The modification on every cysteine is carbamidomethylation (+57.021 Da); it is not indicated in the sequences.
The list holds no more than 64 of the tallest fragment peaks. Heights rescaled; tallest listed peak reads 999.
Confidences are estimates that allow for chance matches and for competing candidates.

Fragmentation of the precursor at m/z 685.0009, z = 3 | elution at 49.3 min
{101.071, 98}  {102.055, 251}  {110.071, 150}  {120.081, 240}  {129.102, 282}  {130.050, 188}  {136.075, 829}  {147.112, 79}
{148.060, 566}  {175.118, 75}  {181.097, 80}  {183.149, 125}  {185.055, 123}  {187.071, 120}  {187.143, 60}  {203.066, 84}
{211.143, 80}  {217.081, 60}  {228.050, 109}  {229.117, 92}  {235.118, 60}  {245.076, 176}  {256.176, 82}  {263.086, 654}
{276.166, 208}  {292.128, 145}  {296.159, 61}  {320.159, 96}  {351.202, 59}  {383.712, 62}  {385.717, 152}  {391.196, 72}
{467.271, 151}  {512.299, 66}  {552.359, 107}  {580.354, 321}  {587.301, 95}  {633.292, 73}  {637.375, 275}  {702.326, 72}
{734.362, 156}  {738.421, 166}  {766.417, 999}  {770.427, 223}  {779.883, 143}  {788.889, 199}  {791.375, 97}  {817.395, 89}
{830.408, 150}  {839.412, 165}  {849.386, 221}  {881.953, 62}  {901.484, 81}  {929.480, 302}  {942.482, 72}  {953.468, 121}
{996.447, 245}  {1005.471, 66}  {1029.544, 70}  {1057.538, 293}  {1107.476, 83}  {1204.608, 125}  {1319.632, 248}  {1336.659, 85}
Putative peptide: RVGPGLGEYQFDKETLDE (near certain, 99%)
Chemical formula: C90H137N23O32
Calculated mass: 2051.9800 Da
Mass error: +0.4 ppm
Matched intensity: 72%
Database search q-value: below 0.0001
Protein: Ferritin (LOC116295310, A0A6P8I236)
Residues: 153-170
Observed mass: 2051.981 Da
Fragment ions:
m/z 148.060: y1
m/z 263.086: y2
m/z 849.386: y7
m/z 996.447: y8
m/z 256.176: b2
m/z 467.271: b5
m/z 580.354: b6
m/z 637.375: b7
m/z 766.417: b8
m/z 383.712: b8++
m/z 929.480: b9
m/z 1057.538: b10
m/z 1204.608: b11
m/z 1319.632: b12
m/z 788.889: b14++
m/z 839.412: b15++
m/z 953.468: b17++
m/z 130.050: y1-H2O
m/z 245.076: y2-H2O
m/z 1107.476: y9-NH3
m/z 120.081: b2-NH3++
m/z 779.883: b14-H2O++
m/z 830.408: b15-H2O++
m/z 552.359: a6
m/z 738.421: a8
m/z 901.484: a9
m/z 1029.544: a10
m/z 187.071: GE internal
m/z 229.117: LD internal
m/z 292.128: YQ internal
m/z 391.196: FDK internal
m/z 101.071: imm(Q)
m/z 102.055: imm(E)
m/z 136.075: imm(Y)

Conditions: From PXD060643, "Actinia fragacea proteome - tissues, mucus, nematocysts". Sample species: Actinia fragacea. Sample details: material: nematocysts; extract: SDT buffer protein extract, trypsin digest. Proteolysis: trypsin. Acquisition was done on Q Exactive HF.